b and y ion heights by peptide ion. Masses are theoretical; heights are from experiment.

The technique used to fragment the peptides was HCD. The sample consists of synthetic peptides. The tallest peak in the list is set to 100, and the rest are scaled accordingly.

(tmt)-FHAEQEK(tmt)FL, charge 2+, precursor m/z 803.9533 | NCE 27
738.406, 100 "b_8^2+"
377.239, 68 "b_1"
664.872, 68 "b_7^2+"
514.298, 44 "b_2"
615.838, 39 "y_8^2+"
1230.668, 37 "y_8"
636.428, 31 "y_3"
1093.609, 30 "y_7"
714.377, 28 "b_4"
585.335, 27 "b_3"
893.529, 27 "y_5"
1022.572, 25 "y_6"
971.478, 22 "b_6"
765.471, 15 "y_4"
842.436, 11 "b_5"

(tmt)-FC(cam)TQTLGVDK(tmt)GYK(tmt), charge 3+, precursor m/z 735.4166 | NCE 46
377.239, 100 "b_1"
537.269, 87 "b_2"
376.276, 81 "y_1"
596.361, 76 "y_3"
766.376, 71 "b_4"
867.423, 49 "b_5"
638.317, 44 "b_3"
539.339, 33 "y_2"
1037.529, 28 "b_7"
477.313, 23 "y_4^2+"
953.618, 19 "y_4"
1068.645, 18 "y_5"
980.507, 17 "b_6"
1251.624, 11 "b_9"
914.506, 9 "y_12^2+"
1224.735, 9 "y_7"
612.871, 7 "y_7^2+"
534.826, 6 "y_5^2+"
1136.597, 5 "b_8"
719.937, 4 "y_9^2+"

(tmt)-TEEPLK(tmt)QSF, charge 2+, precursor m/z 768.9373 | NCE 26
589.303, 100 "b_3"
948.572, 88 "y_6"
642.882, 68 "b_7^2+"
686.398, 68 "b_8^2+"
578.853, 55 "b_6^2+"
460.260, 53 "b_2"
1077.614, 32 "y_7"
1206.657, 23 "y_8"
738.435, 22 "y_4"
331.218, 21 "b_1"
799.440, 19 "b_5"
1156.698, 7 "b_6"

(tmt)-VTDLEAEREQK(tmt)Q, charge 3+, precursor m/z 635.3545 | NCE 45
545.313, 100 "b_3"
329.239, 39 "b_1"
787.440, 30 "b_5"
658.397, 27 "b_4"
504.334, 23 "y_2"
761.435, 12 "y_4"
430.286, 11 "b_2"
858.477, 11 "b_6"
459.272, 10 "y_5^2+"
680.375, 10 "y_9^2+"
559.312, 9 "y_7^2+"
632.393, 9 "y_3"
147.076, 8 "y_1"
987.520, 6 "b_7"
572.314, 2 "b_8^2+"
737.889, 2 "y_10^2+"
1117.616, 2 "y_7"
1246.659, 2 "y_8"
623.833, 1 "y_8^2+"
636.835, 1 "b_9^2+"
700.865, 1 "b_10^2+"
1359.743, 1 "y_9"
1474.770, 1 "y_10"

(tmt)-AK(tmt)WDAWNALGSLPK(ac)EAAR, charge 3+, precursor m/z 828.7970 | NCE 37
480.289, 100 "b_4^2+"
665.869, 62 "b_7^2+"
713.394, 40 "y_6"
970.532, 39 "y_9"
701.388, 37 "b_8^2+"
515.808, 27 "b_5^2+"
608.848, 20 "b_6^2+"
1084.599, 19 "b_15^2+"
175.119, 18 "y_1"
317.193, 15 "y_3"
1083.616, 13 "y_10"
1155.636, 13 "b_17^2+"
357.201, 11 "y_6^2+"
913.510, 9 "y_8"
1154.653, 9 "y_11"
786.440, 8 "b_10^2+"
826.478, 8 "y_7"
959.571, 8 "b_4"
757.930, 7 "b_9^2+"
1268.696, 7 "y_12"
329.736, 6 "b_2^2+"
301.207, 5 "b_1"
1030.609, 5 "b_5"
446.236, 4 "y_4"
246.156, 3 "y_2"
422.776, 3 "b_3^2+"
616.341, 3 "y_5"
658.465, 3 "b_2"
1525.812, 3 "y_14"
844.545, 2 "b_3"
1330.731, 2 "b_7"
413.743, 1 "y_7^2+"
1216.688, 1 "b_6"
1454.775, 1 "y_13"

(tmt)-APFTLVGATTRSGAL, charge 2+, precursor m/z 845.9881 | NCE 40
301.207, 100 "b_1"
1390.769, 33 "y_14"
646.376, 21 "b_4"
833.448, 20 "y_9"
759.460, 18 "b_5"
932.516, 16 "y_10"
545.328, 9 "b_3"
1146.648, 9 "y_12"
1045.600, 8 "y_11"
858.529, 7 "b_6"
915.550, 7 "b_7"
398.260, 6 "b_2"
503.294, 6 "y_5"
604.341, 6 "y_6"
705.389, 4 "y_7"
986.587, 4 "b_8"
1293.716, 4 "y_13"
132.102, 3 "y_1"
776.426, 3 "y_8"
203.139, 2 "y_2"
672.896, 1 "b_11^2+"
780.441, 1 "b_14^2+"
1087.635, 1 "b_9"
1488.837, 1 "b_13"

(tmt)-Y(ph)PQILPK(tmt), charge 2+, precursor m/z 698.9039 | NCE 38
473.328, 100 "y_2"
473.200, 65 "b_1"
924.608, 26 "y_6"
586.413, 23 "y_3"
811.395, 20 "b_4"
924.479, 18 "b_5"
376.276, 14 "y_1"
698.311, 9 "b_3"
699.497, 6 "y_4"
462.808, 3 "y_6^2+"
827.555, 3 "y_5"
570.253, 2 "b_2"

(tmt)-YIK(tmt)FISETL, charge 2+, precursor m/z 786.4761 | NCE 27
720.929, 100 "b_8^2+"
670.405, 96 "b_7^2+"
562.368, 66 "b_5^2+"
605.884, 30 "b_6^2+"
393.234, 19 "b_1"
505.826, 16 "b_4^2+"
506.318, 15 "b_2"
233.150, 8 "y_2"
1066.635, 8 "y_7"
1179.719, 6 "y_8"
863.576, 5 "b_3"
1123.728, 4 "b_5"
1339.803, 3 "b_7"
449.224, 2 "y_4"
1010.644, 2 "b_4"

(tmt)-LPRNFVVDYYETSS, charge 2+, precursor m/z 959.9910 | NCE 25
585.845, 100 "b_8^2+"
813.430, 61 "b_11^2+"
863.954, 47 "b_12^2+"
343.254, 31 "b_1"
907.470, 27 "b_13^2+"
748.909, 22 "b_10^2+"
667.377, 18 "b_9^2+"
1170.683, 11 "b_8"
294.130, 10 "y_3"
528.332, 8 "b_7^2+"
193.082, 7 "y_2"
1055.656, 7 "b_7"
423.172, 6 "y_4"
586.235, 5 "y_5"
749.299, 5 "y_6"
956.588, 5 "b_6"
1333.747, 4 "b_9"
857.519, 2 "b_5"
1496.810, 2 "b_10"
1576.728, 2 "y_13"
596.408, 1 "b_3"
710.451, 1 "b_4"
1625.853, 1 "b_11"